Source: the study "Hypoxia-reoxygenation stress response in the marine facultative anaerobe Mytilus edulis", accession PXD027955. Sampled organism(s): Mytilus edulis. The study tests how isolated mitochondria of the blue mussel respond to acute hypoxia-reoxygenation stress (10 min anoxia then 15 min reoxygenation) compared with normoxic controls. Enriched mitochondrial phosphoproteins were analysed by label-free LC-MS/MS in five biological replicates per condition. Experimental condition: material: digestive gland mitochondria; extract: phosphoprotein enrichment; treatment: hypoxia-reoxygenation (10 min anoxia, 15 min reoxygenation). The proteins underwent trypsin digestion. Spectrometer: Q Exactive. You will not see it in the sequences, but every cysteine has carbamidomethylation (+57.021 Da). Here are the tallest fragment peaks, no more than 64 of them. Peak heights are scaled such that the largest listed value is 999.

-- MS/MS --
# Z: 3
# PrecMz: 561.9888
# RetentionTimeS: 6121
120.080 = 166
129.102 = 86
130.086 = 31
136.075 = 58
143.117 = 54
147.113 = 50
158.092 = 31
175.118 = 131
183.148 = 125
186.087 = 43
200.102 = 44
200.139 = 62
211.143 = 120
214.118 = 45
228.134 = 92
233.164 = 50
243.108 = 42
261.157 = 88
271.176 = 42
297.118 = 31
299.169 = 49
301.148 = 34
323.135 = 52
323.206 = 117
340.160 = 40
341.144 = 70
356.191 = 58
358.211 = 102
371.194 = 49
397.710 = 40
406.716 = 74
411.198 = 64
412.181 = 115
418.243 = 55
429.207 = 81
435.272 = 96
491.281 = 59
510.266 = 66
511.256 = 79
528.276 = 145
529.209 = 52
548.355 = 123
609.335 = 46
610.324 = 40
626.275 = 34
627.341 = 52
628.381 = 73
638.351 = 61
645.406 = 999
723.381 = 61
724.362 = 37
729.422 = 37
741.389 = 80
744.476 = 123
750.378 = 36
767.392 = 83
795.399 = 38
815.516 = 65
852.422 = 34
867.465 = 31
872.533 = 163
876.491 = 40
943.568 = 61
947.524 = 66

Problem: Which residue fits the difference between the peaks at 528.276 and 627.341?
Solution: A difference of 99.065 is observed; it matches valine (V), residue mass 99.068.

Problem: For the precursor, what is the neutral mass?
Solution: The value is 1682.945 Da, the product of (m/z − 1.00728) and 3.

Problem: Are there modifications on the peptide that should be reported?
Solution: None to report.

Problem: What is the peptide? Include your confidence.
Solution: QTQAVVNAGAVPLFLR (prob. 99%)

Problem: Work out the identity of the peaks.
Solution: 175.118 [y1+], 435.272 [y3+], 548.355 [y4+], 645.406 [y5+], 323.206 [y5++], 744.476 [y6+], 815.516 [y7+], 872.533 [y8+], 943.568 [y9+], 628.381 [y12++], 429.207 [b4+], 528.276 [b5+], 627.341 [b6+], 741.389 [b7+], 158.092 [y1-NH3+], 271.176 [y2-NH3+], 418.243 [y3-NH3+], 340.160 [b3-H2O+], 341.144 [b3-NH3+], 411.198 [b4-H2O+], 412.181 [b4-NH3+], 510.266 [b5-H2O+], 511.256 [b5-NH3+], 609.335 [b6-H2O+], 610.324 [b6-NH3+], 723.381 [b7-H2O+], 724.362 [b7-NH3+], 795.399 [b8-NH3+], 852.422 [b9-NH3+], 183.148 [PL-CO internal], 186.087 [NA internal], 200.102 [QA internal], 211.143 [PL internal], 214.118 [VN internal], 233.164 [LF-CO internal], 243.108 [NAG internal], 261.157 [LF internal], 299.169 [QAV internal], 301.148 [TQA internal], 358.211 [PLF internal], 120.080 [imm(F)]
Likely interfering peptide: NIQAEEMVEFSSGLK [z=3] - 147.113 [y1+], 228.134 [b2+], 356.191 [b3+], 491.281 [y5+], 638.351 [y6+], 767.392 [y7+]